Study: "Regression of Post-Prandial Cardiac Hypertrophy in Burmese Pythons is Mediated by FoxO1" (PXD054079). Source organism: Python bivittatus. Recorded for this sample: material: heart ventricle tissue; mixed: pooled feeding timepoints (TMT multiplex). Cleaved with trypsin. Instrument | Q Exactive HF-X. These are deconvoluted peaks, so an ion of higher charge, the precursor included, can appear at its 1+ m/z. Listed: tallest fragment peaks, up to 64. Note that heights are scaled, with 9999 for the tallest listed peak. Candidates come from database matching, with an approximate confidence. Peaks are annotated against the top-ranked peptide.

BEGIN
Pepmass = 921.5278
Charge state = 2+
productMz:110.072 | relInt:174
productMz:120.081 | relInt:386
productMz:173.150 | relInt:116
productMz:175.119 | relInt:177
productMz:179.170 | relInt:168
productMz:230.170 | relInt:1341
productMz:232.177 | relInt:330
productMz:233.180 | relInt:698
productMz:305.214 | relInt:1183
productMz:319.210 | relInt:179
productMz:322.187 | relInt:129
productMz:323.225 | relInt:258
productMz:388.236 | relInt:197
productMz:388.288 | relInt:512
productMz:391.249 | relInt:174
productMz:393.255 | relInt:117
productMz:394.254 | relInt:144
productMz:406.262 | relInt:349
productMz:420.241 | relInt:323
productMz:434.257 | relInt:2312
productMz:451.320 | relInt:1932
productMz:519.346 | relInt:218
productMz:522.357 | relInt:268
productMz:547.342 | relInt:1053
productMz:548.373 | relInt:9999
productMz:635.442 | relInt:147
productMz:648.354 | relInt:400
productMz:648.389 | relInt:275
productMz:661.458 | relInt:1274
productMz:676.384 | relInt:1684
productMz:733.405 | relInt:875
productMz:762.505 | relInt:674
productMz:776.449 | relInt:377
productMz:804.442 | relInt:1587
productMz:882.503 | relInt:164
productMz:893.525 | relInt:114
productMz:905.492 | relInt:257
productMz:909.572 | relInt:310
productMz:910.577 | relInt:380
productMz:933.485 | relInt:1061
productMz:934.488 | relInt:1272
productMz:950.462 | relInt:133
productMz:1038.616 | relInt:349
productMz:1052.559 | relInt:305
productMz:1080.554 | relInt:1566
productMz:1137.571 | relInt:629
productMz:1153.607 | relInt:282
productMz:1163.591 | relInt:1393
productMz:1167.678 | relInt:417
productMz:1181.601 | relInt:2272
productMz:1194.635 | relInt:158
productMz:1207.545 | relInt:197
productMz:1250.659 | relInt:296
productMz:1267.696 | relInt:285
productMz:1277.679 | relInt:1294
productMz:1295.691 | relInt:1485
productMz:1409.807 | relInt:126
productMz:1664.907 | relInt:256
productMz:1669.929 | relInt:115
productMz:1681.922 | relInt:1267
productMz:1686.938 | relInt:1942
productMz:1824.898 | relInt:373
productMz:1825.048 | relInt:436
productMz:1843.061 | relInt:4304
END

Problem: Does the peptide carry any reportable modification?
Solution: Yes, modified as follows: a TMTpro tag on the N-terminus and a TMTpro tag on K11.

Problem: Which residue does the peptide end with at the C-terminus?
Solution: Lysine (K).

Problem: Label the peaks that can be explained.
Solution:
120.081	imm F
305.214	cleaved tag
406.262	a1
434.257	b1
451.320	y1
519.346	a2
547.342	b2
548.373	y2
648.389	a3
661.458	y3
676.384	b3
733.405	b4
762.505	y4
776.449	a5
804.442	b5
905.492	a6
909.572	y5
933.485	b6
1038.616	y6
1052.559	a7
1080.554	b7
1153.607	a8
1163.591	b8-H2O
1181.601	b8

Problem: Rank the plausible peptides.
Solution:
1) [TMTpro]-ELEGAEFTLPK[TMTpro] - confident

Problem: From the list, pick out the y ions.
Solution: y1, y2, y3, y4, y5 and y6.

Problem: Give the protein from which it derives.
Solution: Ferredoxin-2, mitochondrial (FDX2, A0A9F5MW96), residues 146 to 156.

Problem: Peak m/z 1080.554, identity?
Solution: The ion at m/z 1080.554 is b7, corresponding to the first 7 residues (ELEGAEF), charge 1+.